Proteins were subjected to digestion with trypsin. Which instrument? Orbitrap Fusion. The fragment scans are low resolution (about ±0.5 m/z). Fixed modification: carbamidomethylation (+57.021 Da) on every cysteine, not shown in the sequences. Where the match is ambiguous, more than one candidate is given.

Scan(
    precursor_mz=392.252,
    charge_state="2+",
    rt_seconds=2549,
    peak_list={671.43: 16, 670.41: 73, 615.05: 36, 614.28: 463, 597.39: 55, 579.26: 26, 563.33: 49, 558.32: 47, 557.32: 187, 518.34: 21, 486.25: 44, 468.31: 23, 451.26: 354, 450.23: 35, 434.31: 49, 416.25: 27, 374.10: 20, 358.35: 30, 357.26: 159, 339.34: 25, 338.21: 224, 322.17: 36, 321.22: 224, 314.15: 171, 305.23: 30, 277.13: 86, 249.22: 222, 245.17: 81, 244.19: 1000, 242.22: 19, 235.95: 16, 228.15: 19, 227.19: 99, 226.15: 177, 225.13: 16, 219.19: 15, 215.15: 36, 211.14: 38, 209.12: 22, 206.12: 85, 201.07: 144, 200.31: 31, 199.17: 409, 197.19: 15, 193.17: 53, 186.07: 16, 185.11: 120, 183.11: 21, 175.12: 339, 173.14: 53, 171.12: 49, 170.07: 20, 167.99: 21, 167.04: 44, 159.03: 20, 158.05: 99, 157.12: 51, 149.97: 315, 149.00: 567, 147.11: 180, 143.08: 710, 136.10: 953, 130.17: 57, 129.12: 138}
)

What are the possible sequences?
LLAELPK
Est. probability: 99%

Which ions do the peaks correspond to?
y1: 147.11
y2: 244.19
y3: 357.26
y4: 486.25
y5: 557.32
y6: 670.41
y1-18: 129.12
y2-18: 226.15
y4-18: 468.31
b2-18: 209.12
a2: 199.17
y3 isotope: 358.35
y5 isotope: 558.32
y6 isotope: 671.43

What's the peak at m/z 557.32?
m/z: 557.32 | Ion: y5 | Description: the last 5 residues (AELPK), charge 1+

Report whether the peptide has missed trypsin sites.
None were missed.

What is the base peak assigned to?
Ion y2 is the peak at m/z 244.19: the last 2 residues (PK), charge 1+.

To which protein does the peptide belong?
Fatty acid synthase (MSMEI_4637, I7GCU8), residues 1141 to 1147.